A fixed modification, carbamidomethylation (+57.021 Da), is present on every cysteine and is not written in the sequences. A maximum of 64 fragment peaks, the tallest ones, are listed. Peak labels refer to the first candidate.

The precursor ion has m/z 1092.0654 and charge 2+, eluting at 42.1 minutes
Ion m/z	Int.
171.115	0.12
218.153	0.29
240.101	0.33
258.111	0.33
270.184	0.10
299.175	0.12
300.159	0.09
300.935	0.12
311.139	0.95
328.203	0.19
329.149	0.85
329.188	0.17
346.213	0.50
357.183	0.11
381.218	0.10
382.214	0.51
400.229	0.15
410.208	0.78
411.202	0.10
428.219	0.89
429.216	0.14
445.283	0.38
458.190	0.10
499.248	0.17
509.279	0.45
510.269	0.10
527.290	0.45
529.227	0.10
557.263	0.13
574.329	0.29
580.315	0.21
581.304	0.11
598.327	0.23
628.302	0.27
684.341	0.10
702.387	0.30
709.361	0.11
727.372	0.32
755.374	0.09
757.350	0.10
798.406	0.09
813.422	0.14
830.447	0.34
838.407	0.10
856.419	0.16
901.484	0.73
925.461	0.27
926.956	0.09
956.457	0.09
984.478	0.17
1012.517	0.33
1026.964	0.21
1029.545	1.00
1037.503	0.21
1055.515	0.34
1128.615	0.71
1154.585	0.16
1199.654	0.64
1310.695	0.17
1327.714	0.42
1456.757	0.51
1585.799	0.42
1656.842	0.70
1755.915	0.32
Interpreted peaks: y2 +AK = 218.153; y3 +Q = 346.213; y4 +V = 445.283; y5 +E = 574.329; y6 +Q = 702.387; y7 +Q = 830.447; y8 +A = 901.484; y9 +Q = 1029.545; y10 +V = 1128.615; y11 +A = 1199.654; y12 +Q = 1327.714; y13 +E = 1456.757; y14 +E = 1585.799; y15 +A = 1656.842; y16 +V = 1755.915; b2 +EQ = 258.111; b3 +A = 329.149; b4 +V = 428.219; b5 +V = 527.290; b6 +A = 598.327; b7 +E = 727.372; b8 +E = 856.419; b9 +Q = 984.478; b10 +A = 1055.515; b11 +V = 1154.585; y3-H2O = 328.203; y3-NH3 = 329.188; y7-NH3 = 813.422; y9-NH3 = 1012.517; y12-NH3 = 1310.695; b2-H2O = 240.101; b3-H2O = 311.139; b4-H2O = 410.208; b5-H2O = 509.279; b6-H2O = 580.315; b6-NH3 = 581.304; b7-H2O = 709.361; b8-H2O = 838.407; b10-H2O = 1037.503; AV internal = 171.115; AVV internal = 270.184; QAV internal = 299.175; VAE internal = 300.159; QEV internal = 357.183
Interpretation: EQAVVAEEQAVQAQQEVQAK
Reliability: 99%
PTMs: none | Elemental formula: C91H151N27O35 | Calculated monoisotopic mass: 2182.0866 Da | Mass error: +13.6 ppm | Share of listed intensity explained: 84% | Organism: Carnobacterium maltaromaticum | Measured neutral mass: 2182.116 Da

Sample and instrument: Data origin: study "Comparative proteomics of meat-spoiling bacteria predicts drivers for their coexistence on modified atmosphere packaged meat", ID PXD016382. The sample: material: bacterial cells; medium: meat simulation medium; time: exponential growth phase. Protease used: trypsin. The fragmentation method was HCD, and the measurements were made on Q Exactive HF-X.